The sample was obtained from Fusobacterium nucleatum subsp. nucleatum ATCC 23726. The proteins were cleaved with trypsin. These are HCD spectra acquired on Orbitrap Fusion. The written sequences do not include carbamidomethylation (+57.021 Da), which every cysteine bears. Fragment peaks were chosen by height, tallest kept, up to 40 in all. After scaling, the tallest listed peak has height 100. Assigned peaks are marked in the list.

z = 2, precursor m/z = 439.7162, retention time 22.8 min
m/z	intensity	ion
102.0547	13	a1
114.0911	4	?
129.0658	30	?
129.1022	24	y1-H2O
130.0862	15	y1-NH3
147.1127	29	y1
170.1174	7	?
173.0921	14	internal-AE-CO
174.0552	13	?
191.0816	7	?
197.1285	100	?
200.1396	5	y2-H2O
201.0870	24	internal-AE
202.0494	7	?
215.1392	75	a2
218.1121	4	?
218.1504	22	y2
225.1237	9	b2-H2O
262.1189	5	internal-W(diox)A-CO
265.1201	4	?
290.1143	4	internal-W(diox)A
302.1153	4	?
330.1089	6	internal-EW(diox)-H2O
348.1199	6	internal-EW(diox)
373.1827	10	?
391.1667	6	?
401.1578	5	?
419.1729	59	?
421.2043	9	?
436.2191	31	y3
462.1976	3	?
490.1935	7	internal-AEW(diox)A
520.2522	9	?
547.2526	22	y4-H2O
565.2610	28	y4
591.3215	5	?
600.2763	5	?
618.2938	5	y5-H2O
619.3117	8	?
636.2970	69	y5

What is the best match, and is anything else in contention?
EIAEW(diox)AK, probability 90%

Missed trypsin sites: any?
None were missed.

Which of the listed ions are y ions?
y1, y2, y3, y4 and y5.